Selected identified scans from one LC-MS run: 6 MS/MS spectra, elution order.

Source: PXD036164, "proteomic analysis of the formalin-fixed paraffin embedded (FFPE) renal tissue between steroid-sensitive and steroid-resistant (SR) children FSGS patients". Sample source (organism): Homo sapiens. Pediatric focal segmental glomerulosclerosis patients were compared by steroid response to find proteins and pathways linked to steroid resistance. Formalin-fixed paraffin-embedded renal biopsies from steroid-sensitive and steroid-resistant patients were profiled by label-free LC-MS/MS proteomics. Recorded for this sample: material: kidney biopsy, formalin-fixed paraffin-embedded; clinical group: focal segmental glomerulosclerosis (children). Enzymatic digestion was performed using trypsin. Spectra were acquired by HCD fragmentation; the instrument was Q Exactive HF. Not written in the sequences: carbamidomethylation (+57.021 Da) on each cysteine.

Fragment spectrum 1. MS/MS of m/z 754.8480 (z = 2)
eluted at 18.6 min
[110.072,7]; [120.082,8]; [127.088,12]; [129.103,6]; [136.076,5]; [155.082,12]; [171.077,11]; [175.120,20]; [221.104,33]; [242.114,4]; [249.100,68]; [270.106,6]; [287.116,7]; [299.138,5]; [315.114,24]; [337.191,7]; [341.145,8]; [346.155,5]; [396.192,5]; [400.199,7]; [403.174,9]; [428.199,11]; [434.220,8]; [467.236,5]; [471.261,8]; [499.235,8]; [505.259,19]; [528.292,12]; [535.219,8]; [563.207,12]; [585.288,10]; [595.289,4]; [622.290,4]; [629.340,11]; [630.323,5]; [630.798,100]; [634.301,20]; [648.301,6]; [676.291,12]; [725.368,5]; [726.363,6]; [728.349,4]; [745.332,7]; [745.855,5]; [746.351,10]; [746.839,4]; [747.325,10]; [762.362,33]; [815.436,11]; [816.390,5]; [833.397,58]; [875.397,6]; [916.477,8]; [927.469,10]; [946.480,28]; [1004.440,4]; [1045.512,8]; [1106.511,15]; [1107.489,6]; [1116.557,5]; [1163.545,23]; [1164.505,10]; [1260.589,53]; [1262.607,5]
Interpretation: [-17.0265]-QHPGCLAQEACVR (0.99)
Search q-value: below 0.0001 | Taxon: Homo sapiens | Precursor neutral mass: 1507.681 Da | Residues whose order the peaks leave open: Q1-H2, C11-V12
Matched peaks:
[110.072,7] = immonium H; [120.082,8] = unknown; [127.088,12] = internal PG-28; [129.103,6] = unknown; [136.076,5] = unknown; [155.082,12] = internal PG; [171.077,11] = unknown; [175.120,20] = y1; [221.104,33] = a2; [242.114,4] = unknown; [249.100,68] = b2; [270.106,6] = unknown; [287.116,7] = unknown; [299.138,5] = unknown; [315.114,24] = internal PGC; [337.191,7] = unknown; [341.145,8] = unknown; [346.155,5] = b3; [396.192,5] = unknown; [400.199,7] = unknown; [403.174,9] = b4; [428.199,11] = internal PGCL; [434.220,8] = y3; [467.236,5] = unknown; [471.261,8] = unknown; [499.235,8] = internal PGCLA; [505.259,19] = y4; [528.292,12] = unknown; [535.219,8] = unknown; [563.207,12] = b5; [585.288,10] = unknown; [595.289,4] = unknown; [622.290,4] = y11-17(2+); [629.340,11] = unknown; [630.323,5] = unknown; [630.798,100] = y11(2+); [634.301,20] = y5; [648.301,6] = unknown; [676.291,12] = b6; [725.368,5] = unknown; [726.363,6] = unknown; [728.349,4] = unknown; [745.332,7] = y6-17; [745.855,5] = unknown; [746.351,10] = unknown; [746.839,4] = unknown; [747.325,10] = b7; [762.362,33] = y6; [815.436,11] = unknown; [816.390,5] = unknown; [833.397,58] = y7; [875.397,6] = b8; [916.477,8] = unknown; [927.469,10] = unknown; [946.480,28] = y8; [1004.440,4] = b9; [1045.512,8] = unknown; [1106.511,15] = y9; [1107.489,6] = unknown; [1116.557,5] = unknown; [1163.545,23] = y10; [1164.505,10] = unknown; [1260.589,53] = y11; [1262.607,5] = unknown

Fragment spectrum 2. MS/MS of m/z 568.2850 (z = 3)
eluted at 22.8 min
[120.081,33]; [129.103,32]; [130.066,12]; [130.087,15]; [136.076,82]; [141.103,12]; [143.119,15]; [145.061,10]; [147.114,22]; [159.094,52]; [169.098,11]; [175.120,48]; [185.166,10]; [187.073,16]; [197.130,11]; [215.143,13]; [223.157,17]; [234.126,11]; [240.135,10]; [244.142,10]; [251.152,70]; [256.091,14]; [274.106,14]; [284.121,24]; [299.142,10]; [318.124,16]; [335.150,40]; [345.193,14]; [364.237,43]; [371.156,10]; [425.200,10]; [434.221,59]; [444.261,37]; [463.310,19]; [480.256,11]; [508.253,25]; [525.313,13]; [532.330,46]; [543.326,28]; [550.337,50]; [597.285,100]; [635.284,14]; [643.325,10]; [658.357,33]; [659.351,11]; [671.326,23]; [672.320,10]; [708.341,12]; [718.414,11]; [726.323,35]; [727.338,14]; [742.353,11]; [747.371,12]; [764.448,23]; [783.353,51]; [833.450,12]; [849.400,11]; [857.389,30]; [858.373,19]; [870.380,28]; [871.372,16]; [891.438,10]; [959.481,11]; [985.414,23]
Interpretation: LHLVSPADSGEYVCR (0.99)
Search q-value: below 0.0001 | Taxon: Homo sapiens | Precursor neutral mass: 1701.833 Da | Residues whose order the peaks leave open: L1-H2, P6-A7
Matched peaks:
[120.081,33] = unknown; [129.103,32] = unknown; [130.066,12] = unknown; [130.087,15] = unknown; [136.076,82] = immonium Y; [141.103,12] = internal PA-28; [143.119,15] = unknown; [145.061,10] = internal SG; [147.114,22] = unknown; [159.094,52] = unknown; [169.098,11] = internal PA; [175.120,48] = y1; [185.166,10] = unknown; [187.073,16] = internal AD; [197.130,11] = unknown; [215.143,13] = unknown; [223.157,17] = a2; [234.126,11] = unknown; [240.135,10] = unknown; [244.142,10] = unknown; [251.152,70] = b2; [256.091,14] = unknown; [274.106,14] = internal ADS; [284.121,24] = unknown; [299.142,10] = y4(2+); [318.124,16] = y2-17; [335.150,40] = y2; [345.193,14] = unknown; [364.237,43] = b3; [371.156,10] = internal SPAD; [425.200,10] = unknown; [434.221,59] = y3; [444.261,37] = unknown; [463.310,19] = b4; [480.256,11] = b10-18(2+); [508.253,25] = unknown; [525.313,13] = unknown; [532.330,46] = b5-18; [543.326,28] = unknown; [550.337,50] = b5; [597.285,100] = y4; [635.284,14] = unknown; [643.325,10] = unknown; [658.357,33] = unknown; [659.351,11] = unknown; [671.326,23] = unknown; [672.320,10] = unknown; [708.341,12] = unknown; [718.414,11] = unknown; [726.323,35] = y5; [727.338,14] = unknown; [742.353,11] = unknown; [747.371,12] = unknown; [764.448,23] = unknown; [783.353,51] = y6; [833.450,12] = b8; [849.400,11] = unknown; [857.389,30] = unknown; [858.373,19] = unknown; [870.380,28] = y7; [871.372,16] = unknown; [891.438,10] = unknown; [959.481,11] = unknown; [985.414,23] = y8

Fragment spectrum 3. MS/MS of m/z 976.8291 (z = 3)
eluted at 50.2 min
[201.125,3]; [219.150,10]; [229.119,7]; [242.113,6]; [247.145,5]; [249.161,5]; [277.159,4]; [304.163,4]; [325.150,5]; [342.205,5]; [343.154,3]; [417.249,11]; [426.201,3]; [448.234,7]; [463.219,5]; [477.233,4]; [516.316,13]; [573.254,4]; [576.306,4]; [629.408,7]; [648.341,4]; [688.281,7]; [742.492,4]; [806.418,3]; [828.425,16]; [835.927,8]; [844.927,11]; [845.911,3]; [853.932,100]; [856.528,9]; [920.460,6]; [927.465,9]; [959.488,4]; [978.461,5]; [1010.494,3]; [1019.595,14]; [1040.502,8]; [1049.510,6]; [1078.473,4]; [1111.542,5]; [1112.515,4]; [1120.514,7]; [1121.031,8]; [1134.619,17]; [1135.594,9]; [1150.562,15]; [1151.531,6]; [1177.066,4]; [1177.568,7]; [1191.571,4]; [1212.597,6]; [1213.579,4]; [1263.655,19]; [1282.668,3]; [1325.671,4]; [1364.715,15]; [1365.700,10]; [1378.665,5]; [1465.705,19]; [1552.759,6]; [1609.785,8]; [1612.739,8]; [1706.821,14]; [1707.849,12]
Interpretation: IYAEVLGYGLSGDAGHITAPDPEGEGALR (0.90)
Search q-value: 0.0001 | Taxon: Homo sapiens | Precursor neutral mass: 2927.465 Da | Residues whose order the peaks leave open: I1-Y2, A3-E4, L6-Y8, G9-H16, P20-D21, P22-R29
Matched peaks:
[201.125,3] = unknown; [219.150,10] = unknown; [229.119,7] = unknown; [242.113,6] = unknown; [247.145,5] = unknown; [249.161,5] = a2; [277.159,4] = b2; [304.163,4] = unknown; [325.150,5] = unknown; [342.205,5] = unknown; [343.154,3] = unknown; [417.249,11] = unknown; [426.201,3] = unknown; [448.234,7] = unknown; [463.219,5] = y9-18(2+); [477.233,4] = b4; [516.316,13] = unknown; [573.254,4] = unknown; [576.306,4] = b5; [629.408,7] = unknown; [648.341,4] = unknown; [688.281,7] = unknown; [742.492,4] = unknown; [806.418,3] = unknown; [828.425,16] = y8; [835.927,8] = unknown; [844.927,11] = unknown; [845.911,3] = unknown; [853.932,100] = unknown; [856.528,9] = unknown; [920.460,6] = unknown; [927.465,9] = unknown; [959.488,4] = unknown; [978.461,5] = unknown; [1010.494,3] = y21(2+); [1019.595,14] = unknown; [1040.502,8] = y10; [1049.510,6] = unknown; [1078.473,4] = unknown; [1111.542,5] = y11; [1112.515,4] = unknown; [1120.514,7] = unknown; [1121.031,8] = unknown; [1134.619,17] = unknown; [1135.594,9] = unknown; [1150.562,15] = unknown; [1151.531,6] = unknown; [1177.066,4] = y24(2+); [1177.568,7] = y24(2+) 13C; [1191.571,4] = unknown; [1212.597,6] = y12; [1213.579,4] = unknown; [1263.655,19] = unknown; [1282.668,3] = unknown; [1325.671,4] = y13; [1364.715,15] = unknown; [1365.700,10] = unknown; [1378.665,5] = unknown; [1465.705,19] = unknown; [1552.759,6] = unknown; [1609.785,8] = unknown; [1612.739,8] = unknown; [1706.821,14] = unknown; [1707.849,12] = unknown
Likely also present: EVIFSDITENSATVSWR/2 at m/z 977.49, with 229.119 is b2, 342.205 is b3, 448.234 is y3, 806.418 is y7, 920.460 is y8, 1049.510 is y9, 1378.665 is y12, 1465.705 is y13

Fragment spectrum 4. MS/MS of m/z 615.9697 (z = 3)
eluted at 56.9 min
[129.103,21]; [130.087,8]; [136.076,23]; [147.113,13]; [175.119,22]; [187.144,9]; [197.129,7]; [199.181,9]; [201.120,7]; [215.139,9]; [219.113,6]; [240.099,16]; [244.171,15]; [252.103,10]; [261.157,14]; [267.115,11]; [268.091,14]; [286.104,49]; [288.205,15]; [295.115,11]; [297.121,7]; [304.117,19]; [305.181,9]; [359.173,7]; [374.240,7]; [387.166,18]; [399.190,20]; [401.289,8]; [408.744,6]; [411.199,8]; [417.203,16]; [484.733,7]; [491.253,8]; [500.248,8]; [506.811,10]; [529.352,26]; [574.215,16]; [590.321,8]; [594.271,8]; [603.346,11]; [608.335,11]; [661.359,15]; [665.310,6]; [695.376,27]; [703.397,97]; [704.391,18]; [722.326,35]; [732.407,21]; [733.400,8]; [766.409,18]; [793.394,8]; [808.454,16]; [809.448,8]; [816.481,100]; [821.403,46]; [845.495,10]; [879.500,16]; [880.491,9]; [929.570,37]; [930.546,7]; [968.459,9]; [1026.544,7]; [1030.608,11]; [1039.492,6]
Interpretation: MYVPMTEDIYNAISAK (0.90)
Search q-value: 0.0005 | Taxon: Homo sapiens | Precursor neutral mass: 1844.887 Da | Residues whose order the peaks leave open: M1-Y2, V3-D8, N11-I13, S14-A15
Matched peaks:
[129.103,21] = y1-18; [130.087,8] = y1-17; [136.076,23] = immonium Y; [147.113,13] = y1; [175.119,22] = unknown; [187.144,9] = unknown; [197.129,7] = unknown; [199.181,9] = unknown; [201.120,7] = y2-17; [215.139,9] = unknown; [219.113,6] = unknown; [240.099,16] = unknown; [244.171,15] = unknown; [252.103,10] = unknown; [261.157,14] = unknown; [267.115,11] = a2; [268.091,14] = unknown; [286.104,49] = unknown; [288.205,15] = unknown; [295.115,11] = b2; [297.121,7] = unknown; [304.117,19] = unknown; [305.181,9] = y3; [359.173,7] = unknown; [374.240,7] = unknown; [387.166,18] = unknown; [399.190,20] = unknown; [401.289,8] = unknown; [408.744,6] = unknown; [411.199,8] = unknown; [417.203,16] = unknown; [484.733,7] = unknown; [491.253,8] = unknown; [500.248,8] = unknown; [506.811,10] = unknown; [529.352,26] = unknown; [574.215,16] = unknown; [590.321,8] = unknown; [594.271,8] = unknown; [603.346,11] = y6; [608.335,11] = unknown; [661.359,15] = unknown; [665.310,6] = unknown; [695.376,27] = unknown; [703.397,97] = unknown; [704.391,18] = unknown; [722.326,35] = unknown; [732.407,21] = unknown; [733.400,8] = unknown; [766.409,18] = y7; [793.394,8] = unknown; [808.454,16] = unknown; [809.448,8] = unknown; [816.481,100] = unknown; [821.403,46] = unknown; [845.495,10] = unknown; [879.500,16] = y8; [880.491,9] = unknown; [929.570,37] = unknown; [930.546,7] = unknown; [968.459,9] = unknown; [1026.544,7] = unknown; [1030.608,11] = unknown; [1039.492,6] = unknown
Likely also present: NHQDVAGVFALSSFLNK/3 at m/z 616.33, with 261.157 is y2, 374.240 is y3, 695.376 is y6, 722.326 is b7, 808.454 is y7, 968.459 is b9, 1039.492 is b10

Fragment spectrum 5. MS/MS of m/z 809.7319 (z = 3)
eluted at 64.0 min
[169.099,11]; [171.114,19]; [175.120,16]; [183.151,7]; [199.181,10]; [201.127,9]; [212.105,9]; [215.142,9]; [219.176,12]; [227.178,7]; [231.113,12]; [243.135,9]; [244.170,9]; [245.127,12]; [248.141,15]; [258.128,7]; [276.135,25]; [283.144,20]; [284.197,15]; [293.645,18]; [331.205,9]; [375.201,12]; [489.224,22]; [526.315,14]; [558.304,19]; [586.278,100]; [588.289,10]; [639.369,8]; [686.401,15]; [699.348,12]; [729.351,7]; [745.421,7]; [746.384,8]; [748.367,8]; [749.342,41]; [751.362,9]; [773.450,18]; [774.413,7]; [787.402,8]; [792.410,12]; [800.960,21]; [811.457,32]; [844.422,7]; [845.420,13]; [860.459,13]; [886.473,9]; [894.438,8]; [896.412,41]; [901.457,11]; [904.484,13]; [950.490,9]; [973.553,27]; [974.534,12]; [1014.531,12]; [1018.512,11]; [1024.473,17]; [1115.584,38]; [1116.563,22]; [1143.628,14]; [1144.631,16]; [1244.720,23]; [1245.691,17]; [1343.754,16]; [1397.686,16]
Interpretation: VALLELGCGTGANFQFYPPGCR (0.90)
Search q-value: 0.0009 | Taxon: Homo sapiens | Precursor neutral mass: 2426.174 Da | Residues whose order the peaks leave open: V1-A2, L4-T10, G11-F14, P19-C21
Matched peaks:
[169.099,11] = unknown; [171.114,19] = b2; [175.120,16] = y1; [183.151,7] = unknown; [199.181,10] = unknown; [201.127,9] = unknown; [212.105,9] = unknown; [215.142,9] = unknown; [219.176,12] = unknown; [227.178,7] = unknown; [231.113,12] = unknown; [243.135,9] = unknown; [244.170,9] = unknown; [245.127,12] = unknown; [248.141,15] = unknown; [258.128,7] = unknown; [276.135,25] = unknown; [283.144,20] = unknown; [284.197,15] = b3; [293.645,18] = y5(2+); [331.205,9] = unknown; [375.201,12] = unknown; [489.224,22] = y4; [526.315,14] = unknown; [558.304,19] = unknown; [586.278,100] = y5; [588.289,10] = unknown; [639.369,8] = unknown; [686.401,15] = unknown; [699.348,12] = unknown; [729.351,7] = unknown; [745.421,7] = unknown; [746.384,8] = unknown; [748.367,8] = unknown; [749.342,41] = y6; [751.362,9] = unknown; [773.450,18] = unknown; [774.413,7] = unknown; [787.402,8] = unknown; [792.410,12] = unknown; [800.960,21] = unknown; [811.457,32] = unknown; [844.422,7] = unknown; [845.420,13] = unknown; [860.459,13] = unknown; [886.473,9] = unknown; [894.438,8] = unknown; [896.412,41] = y7; [901.457,11] = unknown; [904.484,13] = unknown; [950.490,9] = unknown; [973.553,27] = unknown; [974.534,12] = unknown; [1014.531,12] = b10; [1018.512,11] = unknown; [1024.473,17] = y8; [1115.584,38] = unknown; [1116.563,22] = unknown; [1143.628,14] = unknown; [1144.631,16] = unknown; [1244.720,23] = unknown; [1245.691,17] = unknown; [1343.754,16] = unknown; [1397.686,16] = unknown

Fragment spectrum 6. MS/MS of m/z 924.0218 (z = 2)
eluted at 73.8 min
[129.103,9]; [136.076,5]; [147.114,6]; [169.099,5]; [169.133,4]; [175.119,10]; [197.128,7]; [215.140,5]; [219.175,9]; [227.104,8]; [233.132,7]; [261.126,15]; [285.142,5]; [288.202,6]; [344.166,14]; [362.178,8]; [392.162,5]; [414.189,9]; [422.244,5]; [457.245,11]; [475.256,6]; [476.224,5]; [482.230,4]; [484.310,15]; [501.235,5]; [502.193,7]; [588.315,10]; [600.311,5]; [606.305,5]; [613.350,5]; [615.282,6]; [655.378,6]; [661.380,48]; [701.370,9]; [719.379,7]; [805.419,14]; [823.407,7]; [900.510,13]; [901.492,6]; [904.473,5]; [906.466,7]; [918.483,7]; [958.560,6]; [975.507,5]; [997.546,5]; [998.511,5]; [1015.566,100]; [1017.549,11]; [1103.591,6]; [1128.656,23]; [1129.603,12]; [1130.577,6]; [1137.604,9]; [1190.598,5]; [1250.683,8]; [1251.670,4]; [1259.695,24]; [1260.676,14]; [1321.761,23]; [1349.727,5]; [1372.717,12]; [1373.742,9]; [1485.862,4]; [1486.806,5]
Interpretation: M[+15.9949]LTLLMLPPTFGDLLR (0.99)
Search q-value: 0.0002 | Taxon: Homo sapiens | Precursor neutral mass: 1846.029 Da | Residues whose order the peaks leave open: M1-L2, P8-L14
Matched peaks:
[129.103,9] = unknown; [136.076,5] = unknown; [147.114,6] = unknown; [169.099,5] = unknown; [169.133,4] = unknown; [175.119,10] = y1; [197.128,7] = b2-64; [215.140,5] = internal LT; [219.175,9] = unknown; [227.104,8] = unknown; [233.132,7] = a2; [261.126,15] = b2; [285.142,5] = unknown; [288.202,6] = y2; [344.166,14] = b3-18; [362.178,8] = b3; [392.162,5] = unknown; [414.189,9] = unknown; [422.244,5] = unknown; [457.245,11] = b4-18; [475.256,6] = b4; [476.224,5] = unknown; [482.230,4] = unknown; [484.310,15] = unknown; [501.235,5] = unknown; [502.193,7] = unknown; [588.315,10] = unknown; [600.311,5] = unknown; [606.305,5] = unknown; [613.350,5] = unknown; [615.282,6] = internal PPTFGD; [655.378,6] = unknown; [661.380,48] = unknown; [701.370,9] = b6-18; [719.379,7] = b6; [805.419,14] = unknown; [823.407,7] = unknown; [900.510,13] = y8-18; [901.492,6] = y8-17; [904.473,5] = unknown; [906.466,7] = unknown; [918.483,7] = unknown; [958.560,6] = unknown; [975.507,5] = unknown; [997.546,5] = y9-18; [998.511,5] = y9-17; [1015.566,100] = y9; [1017.549,11] = unknown; [1103.591,6] = unknown; [1128.656,23] = y10; [1129.603,12] = unknown; [1130.577,6] = unknown; [1137.604,9] = unknown; [1190.598,5] = unknown; [1250.683,8] = unknown; [1251.670,4] = unknown; [1259.695,24] = y11; [1260.676,14] = unknown; [1321.761,23] = unknown; [1349.727,5] = unknown; [1372.717,12] = unknown; [1373.742,9] = unknown; [1485.862,4] = y13; [1486.806,5] = unknown